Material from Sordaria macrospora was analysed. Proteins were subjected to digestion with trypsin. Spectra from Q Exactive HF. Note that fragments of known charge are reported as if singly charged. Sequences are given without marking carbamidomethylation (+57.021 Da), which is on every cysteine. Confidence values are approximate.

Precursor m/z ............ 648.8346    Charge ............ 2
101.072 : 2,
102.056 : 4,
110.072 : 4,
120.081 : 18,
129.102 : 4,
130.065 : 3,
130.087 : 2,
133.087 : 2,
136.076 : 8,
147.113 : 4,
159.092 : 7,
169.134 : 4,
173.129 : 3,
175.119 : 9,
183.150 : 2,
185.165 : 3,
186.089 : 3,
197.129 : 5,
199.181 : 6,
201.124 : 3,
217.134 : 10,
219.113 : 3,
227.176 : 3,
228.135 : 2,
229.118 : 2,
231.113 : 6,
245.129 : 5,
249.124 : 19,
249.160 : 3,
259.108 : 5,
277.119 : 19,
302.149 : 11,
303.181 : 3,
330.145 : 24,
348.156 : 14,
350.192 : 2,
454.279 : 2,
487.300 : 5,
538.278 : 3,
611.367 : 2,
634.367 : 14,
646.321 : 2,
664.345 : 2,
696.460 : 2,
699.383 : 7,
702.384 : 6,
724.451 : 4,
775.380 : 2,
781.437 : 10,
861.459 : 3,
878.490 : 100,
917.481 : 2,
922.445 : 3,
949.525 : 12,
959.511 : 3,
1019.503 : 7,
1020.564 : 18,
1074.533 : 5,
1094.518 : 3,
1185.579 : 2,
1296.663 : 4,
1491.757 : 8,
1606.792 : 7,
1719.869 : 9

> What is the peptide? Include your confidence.
EFAAPFFAQLR (good, 90%)

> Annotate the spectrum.
y7 (878.490) | b3-H2O (330.145) | a2 (249.124) | b2 (277.119) | y9 (1020.564) | immonium F (120.081) | b3 (348.156) | y5 (634.367) | y8 (949.525) | internal PF-CO (217.134) | y6 (781.437) | y1 (175.119) | b2-H2O (259.108) | internal PF (245.129) | y4 (487.300) | a1 (102.056) | internal FA (219.113) | y7-NH3 (861.459) | immonium Q (101.072)

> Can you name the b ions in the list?
b2 and b3.